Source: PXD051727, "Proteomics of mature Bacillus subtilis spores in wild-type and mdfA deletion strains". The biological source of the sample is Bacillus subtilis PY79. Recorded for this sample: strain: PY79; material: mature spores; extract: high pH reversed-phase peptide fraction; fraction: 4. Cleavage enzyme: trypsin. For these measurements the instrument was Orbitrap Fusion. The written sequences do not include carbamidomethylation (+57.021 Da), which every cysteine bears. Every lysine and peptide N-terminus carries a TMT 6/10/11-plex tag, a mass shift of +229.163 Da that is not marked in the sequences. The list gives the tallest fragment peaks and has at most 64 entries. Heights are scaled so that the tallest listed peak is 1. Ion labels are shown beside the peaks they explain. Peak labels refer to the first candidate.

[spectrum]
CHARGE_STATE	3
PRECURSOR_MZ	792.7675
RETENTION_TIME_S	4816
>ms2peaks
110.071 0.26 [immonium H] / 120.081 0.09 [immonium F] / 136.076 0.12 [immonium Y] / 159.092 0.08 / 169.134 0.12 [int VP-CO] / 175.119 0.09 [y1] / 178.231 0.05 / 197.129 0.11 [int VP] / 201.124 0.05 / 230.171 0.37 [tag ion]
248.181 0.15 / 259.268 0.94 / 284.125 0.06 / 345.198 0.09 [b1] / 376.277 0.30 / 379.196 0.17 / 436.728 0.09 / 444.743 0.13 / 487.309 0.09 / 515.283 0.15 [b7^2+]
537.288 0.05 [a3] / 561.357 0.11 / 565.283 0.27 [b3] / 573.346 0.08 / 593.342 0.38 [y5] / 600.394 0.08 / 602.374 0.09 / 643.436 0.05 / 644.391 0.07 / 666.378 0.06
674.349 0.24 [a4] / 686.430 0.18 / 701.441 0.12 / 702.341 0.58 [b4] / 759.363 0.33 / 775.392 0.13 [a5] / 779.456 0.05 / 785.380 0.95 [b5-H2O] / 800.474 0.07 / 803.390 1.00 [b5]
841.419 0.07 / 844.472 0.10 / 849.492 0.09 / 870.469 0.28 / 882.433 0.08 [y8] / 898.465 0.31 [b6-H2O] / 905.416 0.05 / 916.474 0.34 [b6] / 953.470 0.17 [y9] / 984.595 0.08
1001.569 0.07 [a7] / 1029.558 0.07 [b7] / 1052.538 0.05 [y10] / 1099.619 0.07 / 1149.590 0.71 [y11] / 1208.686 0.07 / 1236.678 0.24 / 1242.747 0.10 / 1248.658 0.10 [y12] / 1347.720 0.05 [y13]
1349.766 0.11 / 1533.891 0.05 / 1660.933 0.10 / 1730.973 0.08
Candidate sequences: {"N[Deamidated]GYHTILVVPVASSDGFITR": "99%"}
Chemical formula: C105[13C]4H171N26[15N]O32
Calculated mass: 2375.2688 Da
Precursor error: +5.0 ppm
Intensity explained: 59%
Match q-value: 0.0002
Taxon: Bacillus subtilis
Observed mass: 2375.281 Da
Order not fixed by the main ion series: G2-Y3, S13-D15, G16-T19